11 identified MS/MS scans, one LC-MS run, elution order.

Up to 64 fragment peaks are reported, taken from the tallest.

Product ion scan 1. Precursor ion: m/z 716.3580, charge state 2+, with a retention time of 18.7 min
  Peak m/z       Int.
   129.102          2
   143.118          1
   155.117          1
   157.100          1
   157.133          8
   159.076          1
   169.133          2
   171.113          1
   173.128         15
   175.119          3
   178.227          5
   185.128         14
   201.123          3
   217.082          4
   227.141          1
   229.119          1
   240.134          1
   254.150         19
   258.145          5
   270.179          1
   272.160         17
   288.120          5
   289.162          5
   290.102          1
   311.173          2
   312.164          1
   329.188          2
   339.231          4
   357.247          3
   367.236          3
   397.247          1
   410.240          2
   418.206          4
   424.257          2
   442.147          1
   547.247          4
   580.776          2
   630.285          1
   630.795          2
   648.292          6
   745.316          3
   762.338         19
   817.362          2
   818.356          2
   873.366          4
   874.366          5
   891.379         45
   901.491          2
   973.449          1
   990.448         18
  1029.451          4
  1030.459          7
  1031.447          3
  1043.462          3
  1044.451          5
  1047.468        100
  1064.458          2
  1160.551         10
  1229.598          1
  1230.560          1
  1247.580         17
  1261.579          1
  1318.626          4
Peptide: LASIGVENTEENR
Reliability: 0.99
Mods: none; Formula: C58H98N18O24; Matched intensity: 82%
Peak assignments:
143.118 IG-CO internal
157.133 a2
159.076 AS internal
171.113 IG internal
173.128 SI-CO internal
175.119 y1
185.128 b2
201.123 SI internal
229.119 VE internal
240.134 SIG-H2O internal
254.150 b3-H2O
258.145 SIG internal
270.179 IGV internal
272.160 b3
289.162 y2
367.236 b4-H2O
418.206 y3
424.257 b5-H2O
547.247 y4
580.776 y10^2+
630.285 y5-H2O
648.292 y5
745.316 y6-NH3
762.338 y6
873.366 y7-H2O
891.379 y7
990.448 y8
1029.451 y9-H2O
1047.468 y9
1160.551 y10
1230.560 y11-NH3
1247.580 y11
1318.626 y12

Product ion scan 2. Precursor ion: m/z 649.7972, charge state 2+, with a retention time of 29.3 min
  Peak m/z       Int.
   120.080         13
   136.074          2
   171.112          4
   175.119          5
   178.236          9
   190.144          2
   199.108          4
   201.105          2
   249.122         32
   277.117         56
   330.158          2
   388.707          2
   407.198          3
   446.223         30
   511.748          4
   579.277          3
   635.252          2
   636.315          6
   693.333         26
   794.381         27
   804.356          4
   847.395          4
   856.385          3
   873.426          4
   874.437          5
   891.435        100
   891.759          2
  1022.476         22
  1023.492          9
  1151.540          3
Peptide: FEMPTGGTATMR
Reliability: 0.99
Mods: none; Formula: C54H87N15O18S2; Matched intensity: 85%
Peak assignments:
120.080 imm. F
171.112 PT-CO internal
175.119 y1
199.108 PT internal
249.122 a2
277.117 b2
446.223 y9^2+
511.748 y10^2+
636.315 y6
693.333 y7
794.381 y8
873.426 y9-H2O
891.435 y9
1022.476 y10

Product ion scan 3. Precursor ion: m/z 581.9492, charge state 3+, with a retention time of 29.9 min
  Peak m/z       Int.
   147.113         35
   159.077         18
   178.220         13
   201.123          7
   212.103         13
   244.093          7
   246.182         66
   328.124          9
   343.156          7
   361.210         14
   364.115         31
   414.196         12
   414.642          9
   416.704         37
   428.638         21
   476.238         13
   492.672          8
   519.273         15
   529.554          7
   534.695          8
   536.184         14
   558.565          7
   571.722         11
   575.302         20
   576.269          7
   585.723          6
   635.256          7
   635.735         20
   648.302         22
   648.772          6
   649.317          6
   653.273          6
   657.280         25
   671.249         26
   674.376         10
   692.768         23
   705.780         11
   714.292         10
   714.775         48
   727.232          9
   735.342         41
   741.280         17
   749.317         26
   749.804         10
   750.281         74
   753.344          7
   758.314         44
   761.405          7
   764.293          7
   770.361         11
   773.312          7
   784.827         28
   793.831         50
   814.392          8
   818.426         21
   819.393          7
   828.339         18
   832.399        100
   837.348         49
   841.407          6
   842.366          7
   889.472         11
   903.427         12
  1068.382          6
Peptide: VENAIADGAAPSEAWSR
Reliability: 0.99
Mods: none; Formula: C74H114N22O27; Matched intensity: 24%
Peak assignments:
201.123 a2
244.093 ADG internal
343.156 b3
414.196 b4
416.704 y7^2+
519.273 y4
576.269 precursor-NH3^3+
648.302 y5
735.342 y6
753.344 b8-NH3
770.361 b8
814.392 y7-H2O
832.399 y7
841.407 b9
903.427 y8

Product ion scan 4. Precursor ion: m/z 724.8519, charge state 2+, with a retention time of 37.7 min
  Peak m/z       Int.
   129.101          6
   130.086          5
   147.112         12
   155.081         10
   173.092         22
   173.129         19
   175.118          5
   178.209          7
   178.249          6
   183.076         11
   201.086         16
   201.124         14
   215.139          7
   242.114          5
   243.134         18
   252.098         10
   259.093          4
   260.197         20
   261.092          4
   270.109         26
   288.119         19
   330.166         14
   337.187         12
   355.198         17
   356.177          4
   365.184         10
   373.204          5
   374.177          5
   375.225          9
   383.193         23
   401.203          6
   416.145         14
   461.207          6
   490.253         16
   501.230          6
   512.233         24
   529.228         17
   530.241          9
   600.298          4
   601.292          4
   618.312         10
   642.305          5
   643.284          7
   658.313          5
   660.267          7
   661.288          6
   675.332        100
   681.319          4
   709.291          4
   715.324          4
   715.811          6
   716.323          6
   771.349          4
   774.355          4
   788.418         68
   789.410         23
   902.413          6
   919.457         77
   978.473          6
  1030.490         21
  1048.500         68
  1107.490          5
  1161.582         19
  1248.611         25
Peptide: EASLEMLGQDDIK
Reliability: 0.99
Mods: none; Formula: C60H101N15O24S; Matched intensity: 77%
Peak assignments:
129.101 y1-H2O
130.086 y1-NH3
147.112 y1
173.092 a2
173.129 SL-CO internal
183.076 b2-H2O
201.086 b2
201.124 SL internal
215.139 LE-CO internal
243.134 LE internal
260.197 y2
261.092 EM internal
270.109 b3-H2O
288.119 b3
330.166 SLE internal
374.177 LEM internal
375.225 y3
383.193 b4-H2O
401.203 b4
461.207 SLEM internal
490.253 y4
512.233 b5-H2O
530.241 b5
600.298 y5-H2O
601.292 y5-NH3
618.312 y5
643.284 b6-H2O
658.313 y6-NH3
661.288 b6
675.332 y6
788.418 y7
919.457 y8
1030.490 y9-H2O
1048.500 y9
1161.582 y10
1248.611 y11

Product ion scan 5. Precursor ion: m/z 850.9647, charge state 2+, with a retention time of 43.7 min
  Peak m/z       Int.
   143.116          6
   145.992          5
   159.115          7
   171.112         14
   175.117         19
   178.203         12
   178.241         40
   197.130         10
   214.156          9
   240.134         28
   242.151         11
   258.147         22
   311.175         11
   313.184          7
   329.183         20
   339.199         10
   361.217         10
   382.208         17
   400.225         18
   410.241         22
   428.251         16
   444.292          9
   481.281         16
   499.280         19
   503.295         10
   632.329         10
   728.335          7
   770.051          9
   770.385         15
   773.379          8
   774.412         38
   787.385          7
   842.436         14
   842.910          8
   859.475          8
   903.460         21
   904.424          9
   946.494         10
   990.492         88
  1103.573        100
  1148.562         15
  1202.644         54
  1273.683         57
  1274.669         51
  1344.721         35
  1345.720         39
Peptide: VASVAAVLSEGQEVSVR
Reliability: 0.99
Mods: none; Formula: C72H125N21O26; Matched intensity: 68%
Peak assignments:
143.116 a2
171.112 b2
175.117 y1
240.134 b3-H2O
242.151 VAA internal
258.147 b3
329.183 ASVA internal
339.199 b4-H2O
361.217 y3
410.241 b5-H2O
428.251 b5
481.281 b6-H2O
499.280 b6
774.412 y7
842.436 precursor-NH3^2+
903.460 y8
990.492 y9
1103.573 y10
1202.644 y11
1273.683 y12
1344.721 y13
1345.720 y13 isotope

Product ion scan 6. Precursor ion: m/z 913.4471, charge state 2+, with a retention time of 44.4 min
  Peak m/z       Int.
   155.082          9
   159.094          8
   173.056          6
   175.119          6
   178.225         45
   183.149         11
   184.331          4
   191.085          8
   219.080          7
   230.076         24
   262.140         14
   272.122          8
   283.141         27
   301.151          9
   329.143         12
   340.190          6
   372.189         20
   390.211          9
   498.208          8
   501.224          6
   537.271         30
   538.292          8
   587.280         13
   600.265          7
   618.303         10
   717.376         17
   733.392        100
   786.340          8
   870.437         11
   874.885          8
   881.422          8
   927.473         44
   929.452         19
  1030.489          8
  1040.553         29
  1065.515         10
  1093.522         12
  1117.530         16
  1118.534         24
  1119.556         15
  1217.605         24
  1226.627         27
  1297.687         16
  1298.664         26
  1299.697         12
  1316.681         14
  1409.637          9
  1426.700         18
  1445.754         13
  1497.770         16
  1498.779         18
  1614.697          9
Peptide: GDGVAEAWLGHPVFQDK
Reliability: 0.99
Mods: none; Formula: C83H120N22O25; Matched intensity: 54%
Peak assignments:
159.094 imm. W
173.056 b2
230.076 b3
262.140 y2
301.151 a4
329.143 b4
372.189 y3-H2O
537.271 y4
587.280 PVFQD internal
600.265 b7
733.392 y6
786.340 b8
870.437 y7
881.422 b9-H2O
927.473 y8
1040.553 y9
1065.515 a11
1093.522 b11
1226.627 y10
1297.687 y11
1426.700 y12
1497.770 y13
1498.779 y13 isotope

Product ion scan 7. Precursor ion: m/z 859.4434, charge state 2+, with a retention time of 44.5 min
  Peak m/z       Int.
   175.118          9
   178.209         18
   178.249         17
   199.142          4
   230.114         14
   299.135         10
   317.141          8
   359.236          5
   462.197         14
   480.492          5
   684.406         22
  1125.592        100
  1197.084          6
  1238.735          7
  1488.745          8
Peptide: TQSYIPASADIPDALR
Reliability: 0.90
Mods: none; Formula: C75H120N20O26; Matched intensity: 77%
Peak assignments:
175.118 y1
230.114 b2
299.135 b3-H2O
317.141 b3
359.236 y3
462.197 b4-H2O
684.406 y6
1125.592 y11
1488.745 y14

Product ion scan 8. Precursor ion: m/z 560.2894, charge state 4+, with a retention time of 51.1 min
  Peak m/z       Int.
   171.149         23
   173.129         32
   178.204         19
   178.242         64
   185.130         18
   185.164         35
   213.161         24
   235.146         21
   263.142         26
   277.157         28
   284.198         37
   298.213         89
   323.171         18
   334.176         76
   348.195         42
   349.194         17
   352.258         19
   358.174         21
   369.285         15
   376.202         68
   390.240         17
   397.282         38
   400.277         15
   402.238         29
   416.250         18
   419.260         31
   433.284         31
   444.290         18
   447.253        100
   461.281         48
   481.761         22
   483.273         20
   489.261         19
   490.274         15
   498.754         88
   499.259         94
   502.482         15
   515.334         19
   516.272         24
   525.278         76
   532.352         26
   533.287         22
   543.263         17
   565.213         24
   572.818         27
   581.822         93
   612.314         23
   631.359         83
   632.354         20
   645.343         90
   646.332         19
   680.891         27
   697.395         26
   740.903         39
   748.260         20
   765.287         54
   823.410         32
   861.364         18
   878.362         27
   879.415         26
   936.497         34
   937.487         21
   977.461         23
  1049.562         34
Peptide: MGFNDAEIVVLSGAHTLGAAHK
Reliability: 0.90
Mods: none; Formula: C98H156N28O30S; Matched intensity: 25%
Peak assignments:
481.761 y10^2+
483.273 y5
516.272 y11-H2O^2+
525.278 y11^2+
565.213 b5
572.818 y12-H2O^2+
581.822 y12^2+
631.359 y13^2+
680.891 y14^2+
697.395 y7
748.260 b7-NH3
765.287 b7
878.362 b8
1049.562 y11

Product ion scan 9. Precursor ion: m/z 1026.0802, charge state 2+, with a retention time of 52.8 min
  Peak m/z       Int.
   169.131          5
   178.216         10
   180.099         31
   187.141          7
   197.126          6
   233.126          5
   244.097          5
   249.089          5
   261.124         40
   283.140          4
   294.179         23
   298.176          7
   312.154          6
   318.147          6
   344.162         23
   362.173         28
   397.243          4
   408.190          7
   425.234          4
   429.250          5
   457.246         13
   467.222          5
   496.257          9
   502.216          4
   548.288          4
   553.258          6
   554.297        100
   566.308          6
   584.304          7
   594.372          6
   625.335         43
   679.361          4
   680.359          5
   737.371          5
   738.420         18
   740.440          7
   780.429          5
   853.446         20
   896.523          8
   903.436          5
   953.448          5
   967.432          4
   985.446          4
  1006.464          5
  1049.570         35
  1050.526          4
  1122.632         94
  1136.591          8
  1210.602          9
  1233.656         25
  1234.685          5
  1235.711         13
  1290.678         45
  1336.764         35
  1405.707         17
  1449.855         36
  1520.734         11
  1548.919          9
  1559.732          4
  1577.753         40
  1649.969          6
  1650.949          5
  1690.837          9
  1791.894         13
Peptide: GAATTTVITLPEGVGPGAIIGR
Reliability: 0.90
Mods: none; Formula: C90H155N25O29; Matched intensity: 23%
Peak assignments:
283.140 b4-H2O
584.304 b7-H2O
740.440 y8
896.523 y10
1122.632 y12
1235.711 y13
1336.764 y14
1449.855 y15
1548.919 y16
1649.969 y17
Probable second peptide in the scan: LM(+15.99)TLGDDGPSPVDIAPYFK (2+, m/z 1026.51): b3 362.173, y3 457.246, y4 554.297, y5 625.335, y6 738.420, y7 853.446, y9 1049.570, y11 1233.656, y12 1290.678, y13 1405.707, y14 1520.734, y15 1577.753, y16 1690.837, y17 1791.894

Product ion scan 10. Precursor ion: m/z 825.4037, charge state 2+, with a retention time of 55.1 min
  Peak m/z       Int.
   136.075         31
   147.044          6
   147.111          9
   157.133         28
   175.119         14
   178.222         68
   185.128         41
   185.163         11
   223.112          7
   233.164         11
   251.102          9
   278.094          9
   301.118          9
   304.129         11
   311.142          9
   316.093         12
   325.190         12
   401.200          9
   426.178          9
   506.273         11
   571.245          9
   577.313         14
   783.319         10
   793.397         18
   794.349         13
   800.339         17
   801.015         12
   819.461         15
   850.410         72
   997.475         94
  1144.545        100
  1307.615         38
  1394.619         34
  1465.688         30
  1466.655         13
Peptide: ALASYFFGSEASMIR
Reliability: 0.99
Mods: none; Formula: C75H112N18O22S; Matched intensity: 68%
Peak assignments:
136.075 imm. Y
157.133 a2
175.119 y1
185.128 b2
251.102 SY internal
311.142 YF internal
325.190 b4-H2O
506.273 y4
577.313 y5
793.397 y7
850.410 y8
997.475 y9
1144.545 b11
1307.615 y11
1394.619 y12
1465.688 y13

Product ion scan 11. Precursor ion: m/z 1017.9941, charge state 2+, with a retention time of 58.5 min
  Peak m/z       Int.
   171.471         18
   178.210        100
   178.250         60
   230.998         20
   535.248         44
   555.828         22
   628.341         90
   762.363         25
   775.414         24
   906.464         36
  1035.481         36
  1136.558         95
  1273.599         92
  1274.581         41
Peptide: (-17.03)-QLYFNLHTEMFPGGELR
Reliability: 0.90
Mods: cyclisation to pyroglutamate on the N-terminus; Formula: C94H135N23O26S; Matched intensity: 59%
Peak assignments:
535.248 b4
628.341 y6
775.414 y7
906.464 y8
1035.481 y9
1136.558 y10
1273.599 y11

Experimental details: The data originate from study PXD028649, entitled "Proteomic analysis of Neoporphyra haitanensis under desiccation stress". The sample was taken from Pyropia haitanensis. Freeze-dried thalli lysed in SDT buffer, acetone-precipitated, trypsin-digested, desalted; peptides fractionated and analysed by nano-LC (Easy-nLC 1200, PepMap C18) MS/MS on an Orbitrap Fusion Lumos; label-free quantification. Sample details: material: thalli; treatment: desiccation to 5% relative water content. The peptides come from proteins digested with trypsin. Which instrument and fragmentation? Orbitrap Fusion Lumos and HCD.